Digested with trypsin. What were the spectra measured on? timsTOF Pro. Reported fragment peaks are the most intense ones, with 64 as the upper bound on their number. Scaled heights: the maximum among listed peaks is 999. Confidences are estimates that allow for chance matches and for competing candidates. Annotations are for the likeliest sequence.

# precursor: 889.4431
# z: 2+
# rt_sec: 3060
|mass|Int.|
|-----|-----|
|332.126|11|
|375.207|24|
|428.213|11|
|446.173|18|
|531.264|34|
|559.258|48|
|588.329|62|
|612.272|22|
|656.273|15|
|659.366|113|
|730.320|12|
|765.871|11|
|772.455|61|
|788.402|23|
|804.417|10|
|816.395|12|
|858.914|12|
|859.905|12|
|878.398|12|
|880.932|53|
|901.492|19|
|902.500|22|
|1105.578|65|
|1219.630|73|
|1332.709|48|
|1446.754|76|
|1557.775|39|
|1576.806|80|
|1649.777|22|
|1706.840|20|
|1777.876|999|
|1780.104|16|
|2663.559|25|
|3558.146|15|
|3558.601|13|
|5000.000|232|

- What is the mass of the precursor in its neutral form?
  Evaluating 2 × (m/z − 1.00728) gives 1776.872 Da.

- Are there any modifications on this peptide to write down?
  No, none.

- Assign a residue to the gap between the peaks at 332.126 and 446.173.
  gap=114.047; residue=asparagine (N); residue mass=114.043

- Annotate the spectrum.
  332.126 b3, 375.207 y3, 446.173 b4, 531.264 a5, 559.258 b5, 588.329 y5, 656.273 b6-NH3, 659.366 y6, 730.320 b7, 772.455 y7, 788.402 y14++, 816.395 b15++, 880.932 p-NH3++, 901.492 y8, 1105.578 y10, 1219.630 y11, 1332.709 y12, 1446.754 y13, 1557.775 y14-H2O, 1706.840 y15, 1777.876 p

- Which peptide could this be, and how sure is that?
  1. AMENLNGFELAGRPMK | 99%

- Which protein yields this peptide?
  RRM domain-containing protein (XAT740_LOCUS26353, A0A815AA68, Adineta ricciae), residues 338 to 353 (other genes whose proteins hold it: 13).